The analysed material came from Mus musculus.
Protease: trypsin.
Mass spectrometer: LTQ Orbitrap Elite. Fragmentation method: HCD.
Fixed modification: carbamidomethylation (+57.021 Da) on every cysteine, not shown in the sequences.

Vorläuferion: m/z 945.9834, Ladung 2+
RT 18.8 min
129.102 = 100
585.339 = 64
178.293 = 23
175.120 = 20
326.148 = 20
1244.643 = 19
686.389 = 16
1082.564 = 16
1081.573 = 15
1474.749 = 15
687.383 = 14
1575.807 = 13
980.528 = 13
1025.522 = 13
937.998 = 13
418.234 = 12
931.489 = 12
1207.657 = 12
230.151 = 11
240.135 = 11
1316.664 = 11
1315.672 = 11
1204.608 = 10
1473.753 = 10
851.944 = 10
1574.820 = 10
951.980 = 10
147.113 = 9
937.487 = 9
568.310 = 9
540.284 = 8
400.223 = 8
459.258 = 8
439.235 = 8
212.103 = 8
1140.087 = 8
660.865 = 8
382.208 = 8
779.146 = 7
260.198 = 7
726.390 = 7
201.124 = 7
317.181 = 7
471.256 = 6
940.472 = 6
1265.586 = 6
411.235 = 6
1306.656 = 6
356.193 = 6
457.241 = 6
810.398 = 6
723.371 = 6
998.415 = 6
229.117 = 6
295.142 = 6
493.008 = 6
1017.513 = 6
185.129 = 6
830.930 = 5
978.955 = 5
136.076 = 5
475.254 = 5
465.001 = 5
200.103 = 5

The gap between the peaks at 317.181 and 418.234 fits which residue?
They sit 101.053 apart, and that matches threonine (T) (residue mass 101.048).

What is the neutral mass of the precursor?
From (m/z − 1.00728) × 2 we get 1889.952 Da.

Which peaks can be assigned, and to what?
129.102 y1-H2O, 136.076 imm Y, 147.113 y1, 260.198 y2, 317.181 b3, 326.148 int. PNN, 400.223 b4-H2O, 418.234 b4, 439.235 int. PNNI, 457.241 b5-H2O, 471.256 y4-NH3, 475.254 b5, 568.310 y5-NH3, 585.339 y5, 686.389 y6, 810.398 b8, 851.944 y15^2, 937.487 precursor-NH3^2, 980.528 y8, 1081.573 y9, 1244.643 y10, 1306.656 b12, 1315.672 y11, 1316.664 y11 M+1, 1473.753 y13, 1474.749 y13 M+1, 1574.820 y14

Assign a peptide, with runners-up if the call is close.
STKTGTAYTFFTPNNIK
ID confidence: firm